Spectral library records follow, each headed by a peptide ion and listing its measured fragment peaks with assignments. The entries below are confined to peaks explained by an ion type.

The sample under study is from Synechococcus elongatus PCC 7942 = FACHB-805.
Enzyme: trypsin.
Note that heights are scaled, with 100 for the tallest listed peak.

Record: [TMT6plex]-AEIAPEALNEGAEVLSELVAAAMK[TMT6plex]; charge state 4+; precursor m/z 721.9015
230.170   50.9 (tag ion)
242.150   26.9 (int VAA)
258.109   9.9 (int EGA)
298.140   19.0 (int APE)
301.207   6.4 (b1)
312.155   7.5 (int LSE-H2O)
330.166   11.2 (int LSE)
355.234   7.4 (int LVAA)
376.276   62.2 (y1)
430.251   20.1 (b2)
507.316   42.9 (y2)
543.335   24.2 (b3)
578.354   40.0 (y3)
614.371   100.0 (b4)
649.391   30.8 (y4)
819.497   9.0 (y6)
840.466   27.1 (b6)
911.505   35.2 (b7)
1024.587   11.2 (b8)
Chance of being right: 99%

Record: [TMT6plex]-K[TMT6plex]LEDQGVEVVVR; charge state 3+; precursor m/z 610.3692
112.087   11.6 (imm(R-NH3))
158.092   16.7 (y1-NH3)
175.119   80.1 (y1)
230.171   100.0 (tag ion)
257.161   10.5 (y2-NH3)
294.219   10.3 (b1 2+)
415.282   15.9 (b3 2+)
434.260   32.3 (y8-H2O 2+)
472.324   14.0 (y4)
472.795   55.5 (b4 2+)
536.825   7.3 (b5 2+)
565.335   26.0 (b6 2+)
614.869   19.4 (b7 2+)
679.390   55.3 (b8 2+)
728.925   13.6 (b9 2+)
757.457   12.8 (y7)
867.507   6.3 (y8-H2O)
868.491   7.5 (y8-NH3)
885.516   19.5 (y8)
1000.544   9.1 (y9)
1242.669   7.6 (y11)
Chance of being right: 99%